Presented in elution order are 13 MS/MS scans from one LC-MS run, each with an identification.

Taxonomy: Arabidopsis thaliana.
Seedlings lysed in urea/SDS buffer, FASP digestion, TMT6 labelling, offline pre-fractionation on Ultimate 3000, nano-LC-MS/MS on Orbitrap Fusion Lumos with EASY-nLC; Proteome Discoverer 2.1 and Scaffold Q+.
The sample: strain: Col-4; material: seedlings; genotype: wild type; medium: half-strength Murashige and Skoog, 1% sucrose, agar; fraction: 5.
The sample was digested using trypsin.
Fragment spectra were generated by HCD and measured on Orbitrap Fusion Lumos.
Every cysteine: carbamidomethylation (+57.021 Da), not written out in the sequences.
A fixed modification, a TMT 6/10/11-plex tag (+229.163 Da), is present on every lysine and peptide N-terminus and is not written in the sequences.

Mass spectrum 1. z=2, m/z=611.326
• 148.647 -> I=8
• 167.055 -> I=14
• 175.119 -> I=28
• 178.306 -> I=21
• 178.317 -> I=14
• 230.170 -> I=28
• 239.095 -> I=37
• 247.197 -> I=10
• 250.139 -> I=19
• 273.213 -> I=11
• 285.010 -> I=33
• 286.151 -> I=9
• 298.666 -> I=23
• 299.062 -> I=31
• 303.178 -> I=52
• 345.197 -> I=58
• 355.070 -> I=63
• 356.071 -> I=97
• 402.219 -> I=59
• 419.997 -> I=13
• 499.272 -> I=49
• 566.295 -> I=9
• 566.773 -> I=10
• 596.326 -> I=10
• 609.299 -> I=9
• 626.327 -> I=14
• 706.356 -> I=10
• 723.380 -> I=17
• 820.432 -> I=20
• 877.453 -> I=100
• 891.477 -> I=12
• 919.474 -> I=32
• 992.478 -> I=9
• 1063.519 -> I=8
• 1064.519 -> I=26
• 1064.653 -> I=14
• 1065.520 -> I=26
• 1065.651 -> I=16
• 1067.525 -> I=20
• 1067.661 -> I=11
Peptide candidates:
* DGPPPPEQR - 0.99
Fragment assignments: 175.119 y1, 230.170 intact tag, 286.151 y2-NH3, 303.178 y2, 345.197 b1, 402.219 b2, 499.272 b3, 596.326 b4, 609.299 y5-NH3, 626.327 y5, 706.356 y6-NH3, 723.380 y6, 820.432 y7, 877.453 y8, 891.477 a7, 919.474 b7

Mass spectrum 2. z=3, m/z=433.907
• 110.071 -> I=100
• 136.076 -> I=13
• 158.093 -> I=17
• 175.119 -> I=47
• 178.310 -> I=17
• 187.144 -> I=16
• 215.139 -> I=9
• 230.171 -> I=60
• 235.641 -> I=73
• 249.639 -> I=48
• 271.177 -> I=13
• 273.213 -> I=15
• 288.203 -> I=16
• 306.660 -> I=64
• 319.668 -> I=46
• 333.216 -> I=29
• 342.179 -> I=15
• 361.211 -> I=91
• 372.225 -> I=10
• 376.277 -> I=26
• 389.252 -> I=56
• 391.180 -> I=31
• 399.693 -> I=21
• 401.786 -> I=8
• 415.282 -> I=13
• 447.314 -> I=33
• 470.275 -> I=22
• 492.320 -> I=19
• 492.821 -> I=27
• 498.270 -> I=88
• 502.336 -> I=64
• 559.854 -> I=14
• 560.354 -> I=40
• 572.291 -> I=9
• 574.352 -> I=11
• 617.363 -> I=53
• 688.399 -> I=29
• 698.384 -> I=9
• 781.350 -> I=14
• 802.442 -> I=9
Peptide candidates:
* MHNADITLR - 0.99
Fragment assignments: 110.071 immonium H, 158.093 y1-NH3, 175.119 y1, 187.144 internal IT-CO, 215.139 internal IT, 230.171 intact tag, 249.639 b2++, 271.177 y2-NH3, 288.203 y2, 306.660 b3++, 333.216 a1, 342.179 b4++, 361.211 b1, 372.225 y3-NH3, 389.252 y3, 391.180 b5-NH3++, 399.693 b5++, 470.275 a2, 498.270 b2, 502.336 y4, 617.363 y5, 688.399 y6, 781.350 b5-NH3, 802.442 y7

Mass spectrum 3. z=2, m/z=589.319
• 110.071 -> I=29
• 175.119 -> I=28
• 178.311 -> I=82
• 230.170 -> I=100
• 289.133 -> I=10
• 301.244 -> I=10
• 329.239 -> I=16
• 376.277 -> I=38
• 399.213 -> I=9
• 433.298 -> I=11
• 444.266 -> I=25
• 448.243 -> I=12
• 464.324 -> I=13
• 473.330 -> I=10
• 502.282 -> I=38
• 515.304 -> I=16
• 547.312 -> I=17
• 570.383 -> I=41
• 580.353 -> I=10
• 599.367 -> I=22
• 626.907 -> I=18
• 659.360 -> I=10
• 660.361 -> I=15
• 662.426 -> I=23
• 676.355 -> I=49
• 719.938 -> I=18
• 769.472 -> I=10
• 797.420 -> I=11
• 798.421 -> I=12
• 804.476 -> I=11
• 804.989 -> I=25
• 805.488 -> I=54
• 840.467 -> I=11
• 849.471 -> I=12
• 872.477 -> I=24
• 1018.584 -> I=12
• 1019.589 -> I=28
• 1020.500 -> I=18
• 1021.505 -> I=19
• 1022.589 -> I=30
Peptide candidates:
* SMVEPVMR - 0.99
Fragment assignments: 175.119 y1, 230.170 intact tag, 289.133 y2-NH3, 448.243 b2, 502.282 y4, 547.312 b3, 676.355 b4, 872.477 b6

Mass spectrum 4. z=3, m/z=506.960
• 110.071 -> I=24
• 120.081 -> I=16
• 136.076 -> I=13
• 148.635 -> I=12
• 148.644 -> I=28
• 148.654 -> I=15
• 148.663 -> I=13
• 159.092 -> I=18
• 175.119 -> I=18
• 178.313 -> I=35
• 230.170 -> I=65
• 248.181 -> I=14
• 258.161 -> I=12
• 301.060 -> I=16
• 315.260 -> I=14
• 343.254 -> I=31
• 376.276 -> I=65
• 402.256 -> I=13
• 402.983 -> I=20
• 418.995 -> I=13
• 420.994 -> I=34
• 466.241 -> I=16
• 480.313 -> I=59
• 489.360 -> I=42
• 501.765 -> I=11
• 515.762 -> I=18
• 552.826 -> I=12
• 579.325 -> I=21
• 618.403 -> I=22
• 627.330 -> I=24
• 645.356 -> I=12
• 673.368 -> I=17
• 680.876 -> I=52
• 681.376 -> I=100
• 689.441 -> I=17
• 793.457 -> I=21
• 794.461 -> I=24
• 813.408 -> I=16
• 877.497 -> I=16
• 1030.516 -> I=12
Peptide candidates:
* EREWAELK - 0.99
Fragment assignments: 159.092 immonium W, 230.170 intact tag, 258.161 b2++, 376.276 y1, 489.360 y2, 515.762 b6++, 618.403 y3, 627.330 b3-NH3, 689.441 y4, 813.408 b4-NH3, 1030.516 b6

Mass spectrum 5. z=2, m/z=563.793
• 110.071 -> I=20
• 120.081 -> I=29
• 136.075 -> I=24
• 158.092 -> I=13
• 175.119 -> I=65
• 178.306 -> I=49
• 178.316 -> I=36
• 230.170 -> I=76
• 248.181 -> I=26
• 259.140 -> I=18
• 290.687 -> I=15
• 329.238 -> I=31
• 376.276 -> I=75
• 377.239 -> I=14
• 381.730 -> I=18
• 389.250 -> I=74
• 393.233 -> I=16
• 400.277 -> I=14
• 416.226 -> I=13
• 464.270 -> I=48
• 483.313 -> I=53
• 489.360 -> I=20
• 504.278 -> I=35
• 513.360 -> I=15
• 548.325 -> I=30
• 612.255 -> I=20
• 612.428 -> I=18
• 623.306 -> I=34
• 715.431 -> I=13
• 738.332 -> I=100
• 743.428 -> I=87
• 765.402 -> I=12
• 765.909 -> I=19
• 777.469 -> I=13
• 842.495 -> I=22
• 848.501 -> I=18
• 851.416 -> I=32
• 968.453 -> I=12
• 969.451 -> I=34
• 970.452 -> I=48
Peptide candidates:
* FMDDITR - 0.99
Fragment assignments: 120.081 immonium F, 158.092 y1-NH3, 175.119 y1, 230.170 intact tag, 259.140 y2-NH3, 377.239 b1, 389.250 y3, 504.278 y4, 623.306 b3, 738.332 b4, 851.416 b5

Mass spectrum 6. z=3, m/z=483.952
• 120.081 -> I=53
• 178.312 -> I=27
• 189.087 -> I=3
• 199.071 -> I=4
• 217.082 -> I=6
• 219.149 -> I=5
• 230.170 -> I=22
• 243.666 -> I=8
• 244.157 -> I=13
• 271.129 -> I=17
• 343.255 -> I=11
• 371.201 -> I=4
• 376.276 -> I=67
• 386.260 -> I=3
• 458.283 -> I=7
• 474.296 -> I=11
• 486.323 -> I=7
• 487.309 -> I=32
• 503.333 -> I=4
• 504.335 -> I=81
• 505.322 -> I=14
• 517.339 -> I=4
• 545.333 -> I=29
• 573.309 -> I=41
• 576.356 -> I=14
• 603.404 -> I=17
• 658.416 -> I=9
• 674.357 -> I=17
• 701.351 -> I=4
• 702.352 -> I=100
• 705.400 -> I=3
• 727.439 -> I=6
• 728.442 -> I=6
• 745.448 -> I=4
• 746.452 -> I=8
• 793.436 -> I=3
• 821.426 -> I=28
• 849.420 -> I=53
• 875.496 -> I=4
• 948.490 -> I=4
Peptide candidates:
* IMAISEAEK - 0.99
Fragment assignments: 230.170 intact tag, 244.157 y2-H2O++, 343.255 b1, 376.276 y1, 474.296 b2, 487.309 y2-H2O, 505.322 y2, 517.339 a3, 545.333 b3, 576.356 y3, 658.416 b4, 705.400 y4, 727.439 b5-H2O, 745.448 b5

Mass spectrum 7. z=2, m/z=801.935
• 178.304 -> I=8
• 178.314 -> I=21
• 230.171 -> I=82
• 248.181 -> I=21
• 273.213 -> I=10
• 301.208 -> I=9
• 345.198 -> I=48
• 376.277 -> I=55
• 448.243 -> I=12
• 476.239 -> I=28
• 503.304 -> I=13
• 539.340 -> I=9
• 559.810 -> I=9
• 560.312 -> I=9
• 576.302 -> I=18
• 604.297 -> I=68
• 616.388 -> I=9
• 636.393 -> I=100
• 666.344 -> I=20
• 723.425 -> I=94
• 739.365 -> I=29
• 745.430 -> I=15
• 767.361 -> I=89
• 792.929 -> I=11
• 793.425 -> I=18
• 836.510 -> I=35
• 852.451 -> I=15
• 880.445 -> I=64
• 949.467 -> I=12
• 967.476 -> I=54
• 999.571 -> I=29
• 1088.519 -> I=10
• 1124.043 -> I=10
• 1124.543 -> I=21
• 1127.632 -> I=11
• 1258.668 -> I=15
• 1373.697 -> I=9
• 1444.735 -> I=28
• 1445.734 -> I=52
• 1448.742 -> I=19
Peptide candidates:
* DMQYISPYK - 0.99
Fragment assignments: 230.171 intact tag, 345.198 b1, 376.277 y1, 448.243 a2, 476.239 b2, 539.340 y2, 576.302 a3, 604.297 b3, 636.393 y3, 723.425 y4, 739.365 a4, 767.361 b4, 792.929 precursor-H2O++, 793.425 precursor-NH3++, 836.510 y5, 852.451 a5, 880.445 b5, 949.467 b6-H2O, 967.476 b6, 999.571 y6, 1127.632 y7, 1258.668 y8

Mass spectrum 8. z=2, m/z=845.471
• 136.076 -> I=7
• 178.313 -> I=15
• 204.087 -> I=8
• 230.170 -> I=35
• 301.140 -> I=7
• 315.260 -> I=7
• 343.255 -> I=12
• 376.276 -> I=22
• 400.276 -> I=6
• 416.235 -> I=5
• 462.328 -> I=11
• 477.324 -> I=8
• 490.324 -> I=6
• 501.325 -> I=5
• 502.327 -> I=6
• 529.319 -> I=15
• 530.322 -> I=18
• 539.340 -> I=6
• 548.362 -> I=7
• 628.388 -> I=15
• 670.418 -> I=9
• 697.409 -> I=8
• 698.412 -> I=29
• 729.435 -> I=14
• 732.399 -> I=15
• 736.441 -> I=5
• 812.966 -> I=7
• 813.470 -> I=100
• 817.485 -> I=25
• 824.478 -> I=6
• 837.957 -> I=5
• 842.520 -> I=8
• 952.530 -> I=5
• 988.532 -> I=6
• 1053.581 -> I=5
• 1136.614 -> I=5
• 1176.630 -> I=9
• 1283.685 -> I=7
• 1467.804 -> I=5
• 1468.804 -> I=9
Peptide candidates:
* LFM[Oxidation]TQGEVYK - 0.99
Fragment assignments: 136.076 immonium Y, 230.170 intact tag, 315.260 a1, 343.255 b1, 376.276 y1, 462.328 a2, 490.324 b2, 539.340 y2, 813.470 precursor-CH4SO++, 824.478 y5, 952.530 y6, 988.532 b7-CH4SO, 1053.581 y7, 1136.614 y8-CH4SO, 1283.685 y9-CH4SO

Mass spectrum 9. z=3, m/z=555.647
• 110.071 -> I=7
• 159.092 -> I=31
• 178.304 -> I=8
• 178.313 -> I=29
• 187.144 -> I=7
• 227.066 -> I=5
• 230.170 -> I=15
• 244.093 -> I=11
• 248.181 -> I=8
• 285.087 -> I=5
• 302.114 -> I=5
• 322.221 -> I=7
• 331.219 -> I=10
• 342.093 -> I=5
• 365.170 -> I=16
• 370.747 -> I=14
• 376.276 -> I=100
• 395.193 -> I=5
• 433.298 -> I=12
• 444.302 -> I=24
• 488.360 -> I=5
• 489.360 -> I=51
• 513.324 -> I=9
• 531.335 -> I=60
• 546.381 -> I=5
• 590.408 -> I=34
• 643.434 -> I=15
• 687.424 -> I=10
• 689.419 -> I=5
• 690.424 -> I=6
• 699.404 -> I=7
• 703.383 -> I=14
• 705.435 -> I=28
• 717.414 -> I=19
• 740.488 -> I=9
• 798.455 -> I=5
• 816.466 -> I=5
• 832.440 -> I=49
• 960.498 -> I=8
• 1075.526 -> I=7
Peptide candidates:
* TLSWDQDTLK - 0.99
Fragment assignments: 159.092 immonium W, 230.170 intact tag, 244.093 internal DQ, 302.114 internal WD, 331.219 b1, 376.276 y1, 444.302 b2, 489.360 y2, 513.324 b3-H2O, 531.335 b3, 590.408 y3, 687.424 y4-H2O, 689.419 a4, 699.404 b4-H2O, 705.435 y4, 717.414 b4, 816.466 y5-NH3, 832.440 b5, 960.498 b6, 1075.526 b7

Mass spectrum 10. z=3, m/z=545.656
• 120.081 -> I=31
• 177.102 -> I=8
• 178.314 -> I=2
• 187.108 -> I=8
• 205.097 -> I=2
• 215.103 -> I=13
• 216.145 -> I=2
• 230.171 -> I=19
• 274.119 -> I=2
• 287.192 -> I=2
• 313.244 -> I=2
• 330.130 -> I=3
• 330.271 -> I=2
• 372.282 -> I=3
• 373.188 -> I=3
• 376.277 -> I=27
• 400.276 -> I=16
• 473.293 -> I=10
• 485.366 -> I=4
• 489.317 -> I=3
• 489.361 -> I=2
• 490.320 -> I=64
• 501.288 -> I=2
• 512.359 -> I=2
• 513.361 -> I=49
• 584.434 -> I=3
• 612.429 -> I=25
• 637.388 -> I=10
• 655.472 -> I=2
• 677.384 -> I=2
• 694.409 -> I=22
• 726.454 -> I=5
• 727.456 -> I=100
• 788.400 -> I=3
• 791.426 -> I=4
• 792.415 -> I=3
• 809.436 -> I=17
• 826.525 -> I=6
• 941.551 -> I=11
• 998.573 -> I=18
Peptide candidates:
* GLLVDVDGFNK - 0.99
Fragment assignments: 120.081 immonium F, 177.102 internal GF-CO, 187.108 internal VD-CO, 205.097 internal GF, 215.103 internal VD, 230.171 intact tag, 287.192 b1, 330.130 internal DVD, 372.282 a2, 376.277 y1, 400.276 b2, 473.293 y2-NH3, 485.366 a3, 490.320 y2, 513.361 b3, 584.434 a4, 612.429 b4, 637.388 y3, 677.384 y4-NH3, 694.409 y4, 727.456 b5, 791.426 y5-H2O, 792.415 y5-NH3, 809.436 y5, 826.525 b6, 941.551 b7, 998.573 b8

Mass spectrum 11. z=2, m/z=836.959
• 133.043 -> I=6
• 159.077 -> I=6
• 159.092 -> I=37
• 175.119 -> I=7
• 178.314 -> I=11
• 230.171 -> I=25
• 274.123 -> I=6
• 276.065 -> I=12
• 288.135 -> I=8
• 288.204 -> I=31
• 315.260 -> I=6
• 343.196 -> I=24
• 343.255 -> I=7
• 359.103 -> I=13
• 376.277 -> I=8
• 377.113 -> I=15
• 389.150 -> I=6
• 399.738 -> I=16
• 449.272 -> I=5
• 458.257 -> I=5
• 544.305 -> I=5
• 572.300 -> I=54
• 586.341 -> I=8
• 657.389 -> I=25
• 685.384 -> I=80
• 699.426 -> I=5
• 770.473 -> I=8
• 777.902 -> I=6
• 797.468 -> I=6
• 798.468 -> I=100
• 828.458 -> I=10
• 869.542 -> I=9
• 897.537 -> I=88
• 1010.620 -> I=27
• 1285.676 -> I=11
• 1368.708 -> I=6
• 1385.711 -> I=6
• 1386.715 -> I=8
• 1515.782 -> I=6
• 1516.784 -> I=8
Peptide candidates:
* INELEQSINDLR - 0.90
Fragment assignments: 175.119 y1, 230.171 intact tag, 288.204 y2, 315.260 a1, 343.255 b1, 586.341 b3, 699.426 b4, 1385.711 b10, 1386.715 b10 13C

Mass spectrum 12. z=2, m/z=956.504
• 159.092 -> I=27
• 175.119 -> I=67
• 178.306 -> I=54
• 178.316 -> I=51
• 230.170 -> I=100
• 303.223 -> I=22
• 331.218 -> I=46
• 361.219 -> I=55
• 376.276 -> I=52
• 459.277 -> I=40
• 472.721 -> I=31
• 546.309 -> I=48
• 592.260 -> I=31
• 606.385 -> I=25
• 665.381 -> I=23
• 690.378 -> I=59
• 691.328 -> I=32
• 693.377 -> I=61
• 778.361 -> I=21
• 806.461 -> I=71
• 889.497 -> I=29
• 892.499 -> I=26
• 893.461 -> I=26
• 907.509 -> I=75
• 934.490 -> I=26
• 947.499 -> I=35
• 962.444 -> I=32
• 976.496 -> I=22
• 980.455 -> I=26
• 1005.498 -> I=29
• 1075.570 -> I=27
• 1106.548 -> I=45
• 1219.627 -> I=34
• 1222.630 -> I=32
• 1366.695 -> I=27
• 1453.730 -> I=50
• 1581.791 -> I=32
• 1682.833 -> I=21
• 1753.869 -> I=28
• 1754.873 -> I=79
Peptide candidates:
* TQSFLTWESLESVR - 0.99
Fragment assignments: 159.092 immonium W, 175.119 y1, 230.170 intact tag, 303.223 a1, 331.218 b1, 361.219 y3, 459.277 b2, 546.309 b3, 665.381 a4, 690.378 y6, 693.377 b4, 806.461 b5, 889.497 b6-H2O, 907.509 b6, 947.499 precursor-H2O++, 1005.498 y8, 1075.570 b7-H2O, 1106.548 y9, 1219.627 y10, 1222.630 b8, 1366.695 y11, 1453.730 y12, 1581.791 y13
Likely interfering peptide: CSDVSTTIDSSLTMVM[Oxidation]GDDMVK/3 at m/z 956.13, with 376.276 y1, 592.260 b3, 606.385 y3, 691.328 b4, 778.361 b5, 893.461 y6, 980.455 b7

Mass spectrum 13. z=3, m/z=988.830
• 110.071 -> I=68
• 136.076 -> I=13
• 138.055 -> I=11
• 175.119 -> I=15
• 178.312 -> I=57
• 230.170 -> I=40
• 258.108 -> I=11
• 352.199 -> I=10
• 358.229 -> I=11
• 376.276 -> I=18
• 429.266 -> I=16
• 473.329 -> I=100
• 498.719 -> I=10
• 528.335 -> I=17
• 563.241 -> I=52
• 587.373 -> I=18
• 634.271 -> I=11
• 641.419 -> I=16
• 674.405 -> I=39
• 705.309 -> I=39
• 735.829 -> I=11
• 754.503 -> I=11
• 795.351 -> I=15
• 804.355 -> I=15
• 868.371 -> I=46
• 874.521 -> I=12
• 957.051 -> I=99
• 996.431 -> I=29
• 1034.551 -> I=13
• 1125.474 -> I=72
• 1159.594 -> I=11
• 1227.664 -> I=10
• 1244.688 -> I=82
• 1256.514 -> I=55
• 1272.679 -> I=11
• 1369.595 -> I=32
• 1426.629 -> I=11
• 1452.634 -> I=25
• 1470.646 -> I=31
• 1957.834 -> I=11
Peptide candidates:
* DECAYQEMITHLPLCSISNPK - 0.99
Fragment assignments: 110.071 immonium H, 136.076 immonium Y, 230.170 intact tag, 258.108 internal QE, 352.199 internal ITH, 376.276 y1, 473.329 y2, 587.373 y3, 634.271 b3, 674.405 y4, 705.309 b4, 795.351 b11-H2O++, 804.355 b11++, 868.371 b5, 874.521 y6, 996.431 b6, 1034.551 y7, 1125.474 b7, 1227.664 y9-NH3, 1244.688 y9, 1256.514 b8, 1369.595 b9, 1452.634 b10-H2O, 1470.646 b10